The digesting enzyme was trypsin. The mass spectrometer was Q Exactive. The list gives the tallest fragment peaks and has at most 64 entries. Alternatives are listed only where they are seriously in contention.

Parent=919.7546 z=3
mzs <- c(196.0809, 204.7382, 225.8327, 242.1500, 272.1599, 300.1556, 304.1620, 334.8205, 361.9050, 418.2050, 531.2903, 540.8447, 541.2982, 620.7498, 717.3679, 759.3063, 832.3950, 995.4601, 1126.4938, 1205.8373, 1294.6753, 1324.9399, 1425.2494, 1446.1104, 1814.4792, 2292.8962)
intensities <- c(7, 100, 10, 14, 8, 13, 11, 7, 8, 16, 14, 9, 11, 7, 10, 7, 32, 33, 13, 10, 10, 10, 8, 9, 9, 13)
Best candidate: DALQLQQFIQDSEDMYDWLNER, 0.90
Mods: none
Molecular formula: C120H177N31O42S
Measured neutral mass: 2756.242 Da
Fragment matches: 304.1620 y2; 418.2050 y3; 531.2903 y4; 717.3679 y5; 832.3950 y6; 995.4601 y7; 1126.4938 y8; 300.1556 b3; 541.2982 b5; 272.1599 a3; 242.1500 LQ internal